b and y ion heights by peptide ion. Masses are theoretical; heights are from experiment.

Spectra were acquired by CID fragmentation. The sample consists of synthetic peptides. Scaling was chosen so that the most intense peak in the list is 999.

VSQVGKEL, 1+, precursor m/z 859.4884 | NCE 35
BEGIN PEAKS
(261.14 : 4) = y_2,
(315.17 : 131) = b_3,
(389.24 : 91) = y_3,
(414.23 : 246) = b_4,
(446.26 : 202) = y_4,
(471.26 : 143) = b_5,
(545.33 : 195) = y_5,
(599.35 : 245) = b_6,
(673.39 : 44) = y_6,
(728.39 : 999) = b_7,
(760.42 : 62) = y_7
END PEAKS

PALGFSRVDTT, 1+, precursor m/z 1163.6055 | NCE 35
BEGIN PEAKS
(339.20 : 1) = b_4,
(435.21 : 1) = y_4,
(486.27 : 11) = b_5,
(573.30 : 10) = b_6,
(591.31 : 6) = y_5,
(678.34 : 6) = y_6,
(729.40 : 78) = b_7,
(825.41 : 8) = y_7,
(828.47 : 30) = b_8,
(882.43 : 17) = y_8,
(943.50 : 999) = b_9,
(995.52 : 18) = y_9,
(1044.55 : 100) = b_10,
(1066.55 : 14) = y_10
END PEAKS

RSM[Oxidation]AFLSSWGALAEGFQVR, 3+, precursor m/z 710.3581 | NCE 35
BEGIN PEAKS
(244.14 : 7) = b_2,
(274.19 : 154) = y_2,
(275.16 : 12) = y_4^2,
(303.67 : 2) = y_5^2,
(368.19 : 4) = y_6^2,
(391.18 : 8) = b_3,
(402.25 : 186) = y_3,
(403.71 : 54) = y_7^2,
(405.20 : 2) = b_7^2,
(460.25 : 46) = y_8^2,
(462.21 : 9) = b_4,
(524.28 : 13) = y_10^2,
(549.31 : 323) = y_4,
(570.27 : 79) = b_10^2,
(605.79 : 187) = b_11^2,
(606.34 : 915) = y_5,
(609.28 : 36) = b_5,
(617.32 : 25) = y_11^2,
(660.84 : 51) = y_12^2,
(662.33 : 566) = b_12^2,
(697.85 : 470) = b_13^2,
(704.35 : 13) = y_13^2,
(722.37 : 61) = b_6,
(735.38 : 534) = y_6,
(762.37 : 999) = b_14^2,
(790.88 : 505) = b_15^2,
(806.42 : 392) = y_7,
(809.40 : 44) = b_7,
(834.43 : 13) = y_15^2,
(864.41 : 322) = b_16^2,
(896.43 : 37) = b_8,
(919.50 : 155) = y_8,
(928.44 : 543) = b_17^2,
(943.47 : 42) = y_17^2,
(990.54 : 37) = y_9,
(1047.56 : 57) = y_10,
(1082.51 : 36) = b_9,
(1139.53 : 19) = b_10,
(1210.57 : 71) = b_11,
(1233.64 : 9) = y_11,
(1323.65 : 28) = b_12,
(1523.73 : 3) = b_14
END PEAKS

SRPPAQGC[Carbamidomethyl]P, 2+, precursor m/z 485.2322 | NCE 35
BEGIN PEAKS
(244.14 : 262) = b_2,
(255.15 : 3) = b_5^2,
(276.10 : 15) = y_2,
(319.17 : 6) = b_6^2,
(333.12 : 39) = y_3,
(341.19 : 12) = b_3,
(347.69 : 5) = b_7^2,
(427.70 : 999) = b_8^2,
(438.25 : 13) = b_4,
(441.72 : 72) = y_8^2,
(461.18 : 102) = y_4,
(509.28 : 74) = b_5,
(532.22 : 7) = y_5,
(629.27 : 4) = y_6,
(637.34 : 83) = b_6,
(694.36 : 41) = b_7,
(726.32 : 452) = y_7,
(854.39 : 528) = b_8
END PEAKS

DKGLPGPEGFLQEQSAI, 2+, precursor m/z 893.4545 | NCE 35
BEGIN PEAKS
(290.17 : 10) = y_3,
(301.15 : 7) = b_3,
(414.23 : 333) = b_4,
(418.23 : 29) = y_4,
(426.22 : 3) = b_9^2,
(511.29 : 19) = b_5,
(547.27 : 19) = y_5,
(556.29 : 2) = b_11^2,
(568.31 : 42) = b_6,
(620.32 : 8) = b_12^2,
(665.36 : 19) = b_7,
(675.33 : 71) = y_6,
(684.84 : 32) = b_13^2,
(748.87 : 146) = b_14^2,
(788.41 : 96) = y_7,
(792.39 : 276) = b_15^2,
(794.40 : 117) = b_8,
(827.91 : 786) = b_16^2,
(835.94 : 146) = y_16^2,
(851.43 : 54) = b_9,
(935.48 : 17) = y_8,
(992.50 : 66) = y_9,
(998.49 : 142) = b_10,
(1111.58 : 186) = b_11,
(1121.55 : 18) = y_10,
(1218.60 : 66) = y_11,
(1239.64 : 147) = b_12,
(1275.62 : 44) = y_12,
(1368.68 : 97) = b_13,
(1372.67 : 999) = y_13,
(1485.76 : 19) = y_14,
(1496.74 : 57) = b_14,
(1542.78 : 51) = y_15,
(1583.77 : 1) = b_15,
(1654.81 : 3) = b_16
END PEAKS

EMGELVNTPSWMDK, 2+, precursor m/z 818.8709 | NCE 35
BEGIN PEAKS
(261.09 : 9) = b_2,
(262.14 : 26) = y_2,
(318.11 : 13) = b_3,
(393.18 : 61) = y_3,
(447.15 : 32) = b_4,
(489.72 : 26) = y_8^2,
(539.26 : 6) = y_9^2,
(560.24 : 80) = b_5,
(579.26 : 47) = y_4,
(595.80 : 26) = y_10^2,
(659.31 : 177) = b_6,
(660.32 : 29) = y_11^2,
(666.29 : 33) = y_5,
(688.83 : 57) = y_12^2,
(754.35 : 24) = y_13^2,
(763.34 : 636) = y_6,
(773.35 : 79) = b_7,
(864.39 : 329) = y_7,
(874.40 : 100) = b_8,
(971.45 : 9) = b_9,
(978.43 : 999) = y_8,
(1058.48 : 21) = b_10,
(1077.50 : 470) = y_9,
(1190.59 : 244) = y_10,
(1244.56 : 35) = b_11,
(1319.63 : 30) = y_11,
(1375.60 : 37) = b_12,
(1376.65 : 83) = y_12,
(1490.63 : 28) = b_13,
(1507.69 : 1) = y_13
END PEAKS

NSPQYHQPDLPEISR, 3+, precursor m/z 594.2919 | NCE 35
BEGIN PEAKS
(175.12 : 2) = y_1,
(202.08 : 39) = b_2,
(262.15 : 4) = y_2,
(299.14 : 2) = b_3,
(301.17 : 99) = y_5^2,
(357.71 : 14) = y_6^2,
(364.16 : 8) = b_6^2,
(375.24 : 18) = y_3,
(415.22 : 1) = y_7^2,
(427.19 : 2) = b_4,
(428.19 : 3) = b_7^2,
(463.75 : 63) = y_8^2,
(476.72 : 8) = b_8^2,
(504.28 : 19) = y_4,
(527.78 : 877) = y_9^2,
(534.23 : 24) = b_9^2,
(596.31 : 1) = y_10^2,
(601.33 : 193) = y_5,
(639.30 : 4) = b_11^2,
(677.84 : 43) = y_11^2,
(703.82 : 4) = b_12^2,
(714.41 : 39) = y_6,
(727.32 : 3) = b_6,
(741.87 : 30) = y_12^2,
(760.36 : 11) = b_13^2,
(790.40 : 999) = y_13^2,
(803.88 : 2) = b_14^2,
(829.44 : 14) = y_7,
(833.91 : 8) = y_14^2,
(855.37 : 13) = b_7,
(926.49 : 51) = y_8,
(952.43 : 1) = b_8,
(1054.55 : 1) = y_9,
(1067.45 : 4) = b_9,
(1180.54 : 17) = b_10,
(1191.61 : 1) = y_10,
(1354.68 : 1) = y_11
END PEAKS

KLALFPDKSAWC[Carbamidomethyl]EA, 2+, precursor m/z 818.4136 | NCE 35
BEGIN PEAKS
(242.19 : 9) = b_2,
(313.22 : 32) = b_3,
(379.13 : 84) = y_3,
(393.23 : 2) = b_7^2,
(426.19 : 134) = y_7^2,
(426.31 : 134) = b_4,
(457.28 : 11) = b_8^2,
(483.70 : 4) = y_8^2,
(532.23 : 9) = y_9^2,
(536.31 : 7) = b_10^2,
(565.21 : 45) = y_4,
(573.38 : 540) = b_5,
(629.35 : 28) = b_11^2,
(636.24 : 27) = y_5,
(662.31 : 9) = y_11^2,
(670.43 : 25) = b_6,
(697.82 : 5) = y_12^2,
(709.37 : 181) = b_12^2,
(723.28 : 25) = y_6,
(754.37 : 30) = y_13^2,
(773.89 : 410) = b_13^2,
(785.46 : 148) = b_7,
(851.37 : 150) = y_7,
(913.55 : 66) = b_8,
(966.40 : 37) = y_8,
(1000.58 : 32) = b_9,
(1063.45 : 999) = y_9,
(1071.62 : 149) = b_10,
(1210.52 : 337) = y_10,
(1257.70 : 239) = b_11,
(1323.60 : 86) = y_11,
(1394.64 : 114) = y_12,
(1417.73 : 21) = b_12,
(1507.72 : 51) = y_13,
(1546.77 : 1) = b_13
END PEAKS

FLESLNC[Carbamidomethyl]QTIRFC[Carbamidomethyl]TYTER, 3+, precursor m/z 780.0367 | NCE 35
BEGIN PEAKS
(261.16 : 63) = b_2,
(304.16 : 9) = y_2,
(335.16 : 3) = y_5^2,
(390.20 : 37) = b_3,
(405.21 : 12) = y_3,
(415.18 : 19) = y_6^2,
(477.23 : 23) = b_4,
(566.76 : 188) = y_8^2,
(568.27 : 55) = y_4,
(590.32 : 29) = b_5,
(623.31 : 45) = y_9^2,
(669.32 : 58) = y_5,
(681.85 : 61) = b_11^2,
(704.36 : 64) = b_6,
(737.86 : 94) = y_11^2,
(755.38 : 51) = b_12^2,
(817.87 : 135) = y_12^2,
(829.35 : 42) = y_6,
(835.39 : 30) = b_13^2,
(864.39 : 24) = b_7,
(874.90 : 547) = y_13^2,
(931.44 : 145) = y_14^2,
(967.45 : 11) = b_15^2,
(974.95 : 627) = y_15^2,
(976.42 : 79) = y_7,
(992.45 : 37) = b_8,
(1017.97 : 5) = b_16^2,
(1039.48 : 999) = y_16^2,
(1082.50 : 51) = b_17^2,
(1093.50 : 5) = b_9,
(1096.02 : 44) = y_17^2,
(1132.52 : 14) = y_8,
(1206.58 : 19) = b_10,
(1245.60 : 5) = y_9,
(1346.65 : 3) = y_10,
(1362.68 : 3) = b_11,
(1474.71 : 2) = y_11
END PEAKS

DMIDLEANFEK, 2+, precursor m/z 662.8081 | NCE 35
BEGIN PEAKS
(247.07 : 295) = b_2,
(276.16 : 30) = y_2,
(360.16 : 193) = b_3,
(369.18 : 5) = y_6^2,
(423.22 : 151) = y_3,
(475.19 : 264) = b_4,
(483.23 : 14) = y_8^2,
(537.27 : 293) = y_4,
(539.77 : 258) = y_9^2,
(588.27 : 324) = b_5,
(605.29 : 51) = y_10^2,
(608.30 : 456) = y_5,
(717.31 : 240) = b_6,
(737.35 : 591) = y_6,
(788.35 : 219) = b_7,
(850.43 : 286) = y_7,
(902.39 : 94) = b_8,
(965.46 : 999) = y_8,
(1049.46 : 69) = b_9,
(1078.54 : 443) = y_9,
(1178.50 : 116) = b_10
END PEAKS

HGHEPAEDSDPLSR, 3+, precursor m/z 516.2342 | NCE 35
BEGIN PEAKS
(166.58 : 4) = b_3^2,
(175.12 : 19) = y_1,
(188.12 : 1) = y_3^2,
(195.09 : 15) = b_2,
(231.10 : 11) = b_4^2,
(236.65 : 114) = y_4^2,
(262.15 : 46) = y_2,
(279.62 : 174) = b_5^2,
(294.16 : 15) = y_5^2,
(315.14 : 313) = b_6^2,
(332.15 : 37) = b_3,
(337.68 : 5) = y_6^2,
(375.24 : 40) = y_3,
(379.66 : 481) = b_7^2,
(395.19 : 20) = y_7^2,
(437.18 : 344) = b_8^2,
(459.71 : 22) = y_8^2,
(461.19 : 266) = b_4,
(472.29 : 944) = y_4,
(480.69 : 228) = b_9^2,
(495.23 : 22) = y_9^2,
(538.21 : 999) = b_10^2,
(543.76 : 206) = y_10^2,
(558.24 : 7) = b_5,
(587.31 : 198) = y_5,
(608.28 : 22) = y_11^2,
(629.28 : 109) = b_6,
(643.28 : 21) = b_12^2,
(674.35 : 215) = y_6,
(676.81 : 10) = y_12^2,
(686.79 : 13) = b_13^2,
(705.32 : 32) = y_13^2,
(758.32 : 64) = b_7,
(789.37 : 279) = y_7,
(873.35 : 20) = b_8,
(918.42 : 139) = y_8,
(960.38 : 7) = b_9,
(989.45 : 16) = y_9,
(1075.41 : 43) = b_10,
(1086.51 : 5) = y_10,
(1172.46 : 1) = b_11
END PEAKS

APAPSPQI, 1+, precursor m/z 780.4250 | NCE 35
BEGIN PEAKS
(240.13 : 8) = b_3,
(260.16 : 11) = y_2,
(337.19 : 10) = b_4,
(357.21 : 736) = y_3,
(424.22 : 134) = b_5,
(444.25 : 58) = y_4,
(521.27 : 8) = b_6,
(541.30 : 999) = y_5,
(612.34 : 245) = y_6,
(649.33 : 165) = b_7,
(709.39 : 72) = y_7
END PEAKS

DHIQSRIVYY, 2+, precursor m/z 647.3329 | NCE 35
BEGIN PEAKS
(182.08 : 3) = y_1,
(253.09 : 128) = b_2,
(345.14 : 213) = y_2,
(357.20 : 2) = y_5^2,
(366.18 : 92) = b_3,
(369.19 : 57) = b_6^2,
(425.73 : 139) = b_7^2,
(444.21 : 18) = y_3,
(475.26 : 355) = b_8^2,
(494.24 : 32) = b_4,
(521.29 : 12) = y_8^2,
(556.80 : 999) = b_9^2,
(581.27 : 19) = b_5,
(589.82 : 91) = y_9^2,
(713.40 : 14) = y_5,
(737.37 : 28) = b_6,
(800.43 : 86) = y_6,
(850.45 : 136) = b_7,
(928.49 : 154) = y_7,
(949.52 : 400) = b_8,
(1041.57 : 122) = y_8,
(1112.58 : 35) = b_9,
(1178.63 : 1) = y_9
END PEAKS

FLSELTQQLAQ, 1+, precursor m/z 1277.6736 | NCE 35
BEGIN PEAKS
(459.26 : 44) = y_4,
(477.23 : 18) = b_4,
(587.31 : 54) = y_5,
(590.32 : 36) = b_5,
(688.36 : 96) = y_6,
(691.37 : 33) = b_6,
(801.45 : 179) = y_7,
(819.42 : 161) = b_7,
(930.49 : 129) = y_8,
(947.48 : 341) = b_8,
(1017.52 : 54) = y_9,
(1060.57 : 813) = b_9,
(1131.60 : 999) = b_10
END PEAKS